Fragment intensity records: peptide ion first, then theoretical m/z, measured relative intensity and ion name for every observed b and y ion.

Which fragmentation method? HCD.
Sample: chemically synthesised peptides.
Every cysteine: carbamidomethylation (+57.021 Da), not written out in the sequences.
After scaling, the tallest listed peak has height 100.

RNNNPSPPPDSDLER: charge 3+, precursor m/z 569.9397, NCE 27
1025.490 | 33 <y9> / 928.437 | 25 <y8> / 831.384 | 18 <y7> / 776.355 | 1 <y14^2> / 734.332 | 2 <y6> / 683.322 | 56 <b6> /
619.305 | 4 <y5> / 513.249 | 100 <y9^2> / 499.237 | 25 <b4> / 464.722 | 26 <y8^2> / 417.246 | 2 <y3> / 416.196 | 5 <y7^2> /
390.691 | 2 <b7^2> / 385.194 | 1 <b3> / 342.165 | 6 <b6^2> / 298.649 | 4 <b5^2> / 250.122 | 5 <b4^2> / 175.119 | 1 <y1>

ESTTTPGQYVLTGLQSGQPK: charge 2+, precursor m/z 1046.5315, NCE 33
1572.838 | 99 <y15> / 1290.705 | 47 <y12> / 1127.642 | 72 <y11> / 1028.573 | 100 <y10> / 915.489 | 98 <y9> / 814.442 | 93 <y8> /
516.278 | 71 <y5> / 318.130 | 28 <b3> / 244.166 | 94 <y2> / 147.113 | 40 <y1>

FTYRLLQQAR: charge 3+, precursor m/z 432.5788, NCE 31
794.456 | 2 <b6> / 728.441 | 5 <y6> / 681.372 | 2 <b5> / 615.357 | 3 <y5> / 574.830 | 100 <y9^2> / 568.288 | 3 <b4> /
524.307 | 88 <y8^2> / 502.273 | 12 <y4> / 442.775 | 6 <y7^2> / 374.215 | 9 <y3> / 284.648 | 1 <b4^2> / 249.123 | 6 <b2> /
246.156 | 4 <y2> / 175.119 | 17 <y1>

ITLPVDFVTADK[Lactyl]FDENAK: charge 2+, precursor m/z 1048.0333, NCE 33
1767.844 | 22 <y15> / 1670.791 | 9 <y14> / 1571.722 | 33 <y13> / 1456.695 | 27 <y12> / 1309.627 | 36 <y11> / 1210.559 | 100 <y10> /
1109.511 | 44 <y9> / 1038.474 | 38 <y8> / 923.447 | 40 <y7> / 884.425 | 3 <y15^2> / 723.331 | 31 <y6> / 576.262 | 26 <y5> /
461.235 | 25 <y4> / 425.276 | 3 <b4> / 332.193 | 17 <y3> / 218.150 | 11 <y2> / 215.139 | 22 <b2> / 147.113 | 7 <y1>

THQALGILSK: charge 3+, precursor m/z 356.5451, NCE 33
608.315 | 7 <b6> / 551.294 | 2 <b5> / 517.334 | 24 <y5> / 460.313 | 4 <y4> / 438.210 | 51 <b4> / 367.172 | 92 <b3> /
347.229 | 51 <y3> / 239.114 | 100 <b2> / 234.145 | 99 <y2> / 219.608 | 1 <b4^2> / 147.113 | 43 <y1>

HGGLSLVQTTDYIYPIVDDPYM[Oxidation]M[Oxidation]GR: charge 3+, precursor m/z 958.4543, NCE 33
1548.769 | 35 <b14> / 1488.650 | 7 <y12> / 1385.706 | 79 <b13> / 1325.586 | 60 <y11> / 1272.622 | 90 <b12> / 1228.534 | 11 <y10> /
1115.450 | 35 <y9> / 1109.559 | 100 <b11> / 1016.381 | 24 <y8> / 994.532 | 8 <b10> / 901.354 | 26 <y7> / 893.484 | 16 <b9> /
792.436 | 43 <b8> / 786.327 | 75 <y6> / 744.828 | 11 <y12^2> / 664.378 | 79 <b7> / 663.297 | 27 <y11^2> / 636.815 | 7 <b12^2> /
565.309 | 35 <b6> / 555.283 | 6 <b11^2> / 452.225 | 8 <b5> / 447.246 | 17 <b9^2> / 396.722 | 9 <b8^2> / 393.667 | 9 <y6^2> /
379.176 | 9 <y3> / 365.193 | 12 <b4> / 345.141 | 8 <y5^2> / 332.692 | 20 <b7^2> / 252.109 | 7 <b3> / 232.140 | 6 <y2> /
195.088 | 6 <b2> / 175.119 | 51 <y1>

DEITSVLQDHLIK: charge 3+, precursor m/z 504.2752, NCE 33
1153.658 | 10 <y10> / 1052.610 | 28 <y9> / 965.578 | 19 <y8> / 866.509 | 72 <y7> / 753.425 | 42 <y6> / 633.874 | 4 <y11^2> /
625.367 | 27 <y5> / 577.332 | 16 <y10^2> / 526.809 | 14 <y9^2> / 510.340 | 20 <y4> / 483.293 | 12 <y8^2> / 459.209 | 2 <b4> /
433.758 | 23 <y7^2> / 377.216 | 1 <y6^2> / 373.281 | 8 <y3> / 358.161 | 6 <b3> / 260.197 | 13 <y2> / 255.674 | 1 <y4^2> /
245.077 | 100 <b2> / 187.144 | 17 <y3^2> / 147.113 | 25 <y1>

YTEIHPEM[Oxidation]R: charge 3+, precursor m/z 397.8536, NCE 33
798.393 | 4 <y6> / 685.309 | 16 <y5> / 548.250 | 100 <y4> / 514.745 | 6 <y8^2> / 464.221 | 4 <y7^2> / 451.197 | 6 <y3> /
399.700 | 3 <y6^2> / 343.158 | 27 <y5^2> / 322.154 | 16 <y2> / 274.628 | 14 <y4^2> / 265.118 | 3 <b2> / 175.119 | 30 <y1>

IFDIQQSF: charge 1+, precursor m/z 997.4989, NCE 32
745.388 | 4 <b6> / 617.329 | 8 <b5> / 509.235 | 3 <y4> / 489.271 | 9 <b4> / 381.177 | 3 <y3> / 376.187 | 100 <b3> /
261.160 | 15 <b2> / 253.118 | 12 <y2> / 166.086 | 7 <y1>

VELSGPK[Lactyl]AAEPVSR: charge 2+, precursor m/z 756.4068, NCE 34
1412.738 | 2 <y13> / 1283.695 | 28 <y12> / 1170.611 | 93 <y11> / 1083.579 | 100 <y10> / 1026.558 | 75 <y9> / 929.505 | 20 <y8> /
925.499 | 1 <b9> / 854.462 | 1 <b8> / 783.425 | 1 <b7> / 729.389 | 90 <y7> / 658.352 | 71 <y6> / 642.351 | 2 <y12^2> /
587.315 | 25 <y5> / 585.809 | 6 <y11^2> / 583.309 | 1 <b6> / 542.293 | 17 <y10^2> / 513.783 | 73 <y9^2> / 486.256 | 3 <b5> /
465.256 | 4 <y8^2> / 458.272 | 81 <y4> / 429.234 | 6 <b4> / 361.219 | 1 <y3> / 342.202 | 12 <b3> / 262.151 | 9 <y2> /
229.118 | 92 <b2> / 175.119 | 11 <y1>

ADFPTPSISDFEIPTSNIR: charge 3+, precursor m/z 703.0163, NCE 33
1307.579 | 3 <b12> / 1278.632 | 3 <y11> / 1076.573 | 6 <y9> / 1031.468 | 3 <b10> / 929.505 | 3 <y8> / 916.441 | 2 <b9> /
800.462 | 11 <y7> / 687.378 | 100 <y6> / 590.326 | 14 <y5> / 532.240 | 3 <b5> / 489.278 | 8 <y4> / 344.193 | 21 <y6^2> /
334.140 | 2 <b3> / 288.203 | 6 <y2> / 187.071 | 4 <b2> / 175.119 | 13 <y1>

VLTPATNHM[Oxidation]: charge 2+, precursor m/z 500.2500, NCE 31
900.424 | 4 <y8> / 787.340 | 43 <y7> / 686.293 | 100 <y6> / 589.240 | 20 <y5> / 518.203 | 16 <y4> / 450.716 | 6 <y8^2> /
417.155 | 5 <y3> / 394.174 | 46 <y7^2> / 343.650 | 77 <y6^2> / 314.207 | 26 <b3> / 303.112 | 10 <y2> / 213.160 | 87 <b2> /
166.053 | 83 <y1>

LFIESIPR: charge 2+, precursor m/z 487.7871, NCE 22
861.483 | 9 <y7> / 714.414 | 100 <y6> / 601.330 | 54 <y5> / 590.318 | 2 <b5> / 503.286 | 6 <b4> / 472.288 | 30 <y4> /
431.245 | 8 <y7^2> / 385.256 | 5 <y3> / 374.244 | 12 <b3> / 357.711 | 28 <y6^2> / 272.172 | 11 <y2> / 261.160 | 78 <b2>

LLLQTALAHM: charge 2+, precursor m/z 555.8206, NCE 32
997.550 | 12 <y9> / 884.466 | 71 <y8> / 771.382 | 37 <y7> / 643.323 | 69 <y6> / 542.276 | 24 <y5> / 471.238 | 21 <y4> /
386.195 | 5 <y7^2> / 358.154 | 30 <y3> / 340.259 | 7 <b3> / 287.117 | 66 <y2> / 227.175 | 100 <b2>